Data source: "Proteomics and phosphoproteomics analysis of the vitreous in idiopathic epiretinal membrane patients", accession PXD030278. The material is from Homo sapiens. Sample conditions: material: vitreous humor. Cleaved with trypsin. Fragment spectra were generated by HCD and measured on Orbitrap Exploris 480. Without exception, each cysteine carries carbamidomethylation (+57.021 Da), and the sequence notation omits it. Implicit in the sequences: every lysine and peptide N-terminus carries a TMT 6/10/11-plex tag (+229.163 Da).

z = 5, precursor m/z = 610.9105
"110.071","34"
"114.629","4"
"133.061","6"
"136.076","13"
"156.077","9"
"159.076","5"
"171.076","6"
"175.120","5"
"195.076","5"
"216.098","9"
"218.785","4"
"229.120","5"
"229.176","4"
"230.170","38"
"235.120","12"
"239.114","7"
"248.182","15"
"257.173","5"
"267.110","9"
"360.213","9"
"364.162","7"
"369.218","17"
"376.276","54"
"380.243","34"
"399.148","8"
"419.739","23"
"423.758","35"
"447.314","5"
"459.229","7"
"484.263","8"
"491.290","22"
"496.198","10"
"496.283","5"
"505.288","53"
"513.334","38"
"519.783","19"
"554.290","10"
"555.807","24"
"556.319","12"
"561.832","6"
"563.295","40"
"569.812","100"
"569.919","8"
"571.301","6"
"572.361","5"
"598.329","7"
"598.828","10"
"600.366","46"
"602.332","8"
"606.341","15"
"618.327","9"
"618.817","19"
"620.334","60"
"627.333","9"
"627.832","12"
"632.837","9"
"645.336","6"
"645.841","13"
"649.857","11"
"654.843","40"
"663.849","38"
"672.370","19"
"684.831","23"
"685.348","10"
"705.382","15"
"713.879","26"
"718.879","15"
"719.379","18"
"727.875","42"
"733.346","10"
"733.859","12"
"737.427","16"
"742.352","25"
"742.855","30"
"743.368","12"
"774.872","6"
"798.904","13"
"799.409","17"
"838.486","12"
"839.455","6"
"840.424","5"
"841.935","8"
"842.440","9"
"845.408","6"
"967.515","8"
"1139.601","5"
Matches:
1. GKDSYETSQLDDQSAETHSHK 0.99
Mods: only the fixed ones
Elemental formula: C120[13C]12H207N32[15N]3O47
Calculated mass: 3049.5197 Da
Error: -1.2 ppm
Explained intensity: 72%
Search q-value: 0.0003
From protein: Osteopontin (SPP1, P10451)
Protein positions: 221-241
Taxon: Homo sapiens
Measured neutral mass: 3049.516 Da
Marked peaks: 376.276 (y1), 513.334 (y2), 257.173 (y2^2), 600.366 (y3), 737.427 (y4), 369.218 (y4^2), 838.486 (y5), 419.739 (y5^2), 967.515 (y6), 484.263 (y6^2), 519.783 (y7^2), 563.295 (y8^2), 627.333 (y9^2), 684.831 (y10^2), 742.352 (y11^2), 798.904 (y12^2), 380.243 (b3^2), 423.758 (b4^2), 505.288 (b5^2), 569.812 (b6^2), 620.334 (b7^2), 663.849 (b8^2), 727.875 (b9^2), 841.935 (b11^2), 360.213 (y4-H2O^2), 554.290 (y8-H2O^2), 618.327 (y9-H2O^2), 618.817 (y9-NH3^2), 733.346 (y11-H2O^2), 496.283 (b5-H2O^2), 654.843 (b8-H2O^2), 718.879 (b9-H2O^2), 719.379 (b9-NH3^2), 159.076 (internal SA), 216.098 (internal SQ), 229.120 (internal LD), 239.114 (internal TH), 110.071 (H immonium), 136.076 (Y immonium), 230.170 (cleaved tag), 627.832 (y9^2 iso1), 742.855 (y11^2 iso1), 799.409 (y12^2 iso1), 842.440 (b11^2 iso1)